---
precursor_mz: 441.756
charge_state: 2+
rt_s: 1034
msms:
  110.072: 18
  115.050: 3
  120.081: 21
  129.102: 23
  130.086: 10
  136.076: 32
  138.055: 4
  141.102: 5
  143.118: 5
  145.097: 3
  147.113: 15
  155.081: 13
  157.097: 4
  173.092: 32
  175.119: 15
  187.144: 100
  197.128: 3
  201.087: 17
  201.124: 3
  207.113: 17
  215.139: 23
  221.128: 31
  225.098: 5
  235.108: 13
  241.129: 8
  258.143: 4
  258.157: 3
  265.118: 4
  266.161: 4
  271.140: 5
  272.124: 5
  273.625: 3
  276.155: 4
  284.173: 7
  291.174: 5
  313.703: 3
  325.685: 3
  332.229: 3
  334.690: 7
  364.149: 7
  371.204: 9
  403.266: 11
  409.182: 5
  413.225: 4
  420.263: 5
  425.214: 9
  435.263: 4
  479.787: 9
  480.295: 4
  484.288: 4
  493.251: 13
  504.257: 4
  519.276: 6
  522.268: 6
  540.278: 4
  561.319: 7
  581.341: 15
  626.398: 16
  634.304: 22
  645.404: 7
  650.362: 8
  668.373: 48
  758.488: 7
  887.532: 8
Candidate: TISPLSHK [0.99]
Elemental formula: C39H67N11O12
Backbone bonds with an ion: 6 of 7
From protein: Pre-rRNA-processing protein IPI3 (A0A0F7SJ80)
Protein's organism: Phaffia rhodozyma
Annotated peaks: 147.113 -> y1 | 284.173 -> y2 | 371.204 -> y3 | 484.288 -> y4 | 581.341 -> y5 | 291.174 -> y5²⁺ | 668.373 -> y6 | 334.690 -> y6²⁺ | 215.139 -> b2 | 129.102 -> y1-H2O | 130.086 -> y1-NH3 | 266.161 -> y2-H2O | 650.362 -> y6-H2O | 325.685 -> y6-H2O²⁺ | 197.128 -> b2-H2O | 187.144 -> a2 | 110.072 -> H immonium

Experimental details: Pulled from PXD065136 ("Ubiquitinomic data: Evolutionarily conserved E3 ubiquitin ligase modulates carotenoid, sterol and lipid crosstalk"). Sample species: Phaffia rhodozyma. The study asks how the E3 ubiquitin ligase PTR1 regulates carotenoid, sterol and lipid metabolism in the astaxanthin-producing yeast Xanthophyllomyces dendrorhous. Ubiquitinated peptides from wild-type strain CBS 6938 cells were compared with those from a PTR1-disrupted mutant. Recorded for this sample: strain: CBS 6938; material: cells; time: 12 h culture; extract: K-ε-GG ubiquitin remnant peptide enrichment. Enzymatic digestion was performed using trypsin. Fragmentation by HCD; spectra measured on Q Exactive HF-X.